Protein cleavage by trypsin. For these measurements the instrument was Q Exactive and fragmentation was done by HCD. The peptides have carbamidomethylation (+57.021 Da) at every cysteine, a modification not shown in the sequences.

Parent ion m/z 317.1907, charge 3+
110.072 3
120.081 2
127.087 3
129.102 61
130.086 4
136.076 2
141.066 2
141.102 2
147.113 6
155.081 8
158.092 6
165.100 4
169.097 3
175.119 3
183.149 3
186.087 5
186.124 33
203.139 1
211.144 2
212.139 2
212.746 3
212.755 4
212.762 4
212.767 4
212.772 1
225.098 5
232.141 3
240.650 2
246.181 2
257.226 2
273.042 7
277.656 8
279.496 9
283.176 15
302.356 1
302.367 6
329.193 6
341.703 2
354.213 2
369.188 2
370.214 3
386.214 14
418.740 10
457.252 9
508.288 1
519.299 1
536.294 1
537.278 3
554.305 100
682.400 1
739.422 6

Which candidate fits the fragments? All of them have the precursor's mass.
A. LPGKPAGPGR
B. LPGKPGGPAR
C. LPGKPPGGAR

The answer is A, LPGKPAGPGR.

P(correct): 99%
Fragment annotation:
y1	175.119
y2	232.141
y3	329.193
y3++	165.100
y4	386.214
y5	457.252
y6	554.305
y6++	277.656
y7	682.400
y7++	341.703
y8	739.422
y8++	370.214
y9++	418.740
y9+++	279.496
b2	211.144
y1-NH3	158.092
y4-NH3	369.188
y6-NH3	537.278
a2	183.149
internal PG-CO	127.087
internal PA-CO	141.102
internal PG	155.081
internal PA	169.097
internal GK	186.124
internal PGK	283.176
internal GKPA	354.213
internal PGKPAG	508.288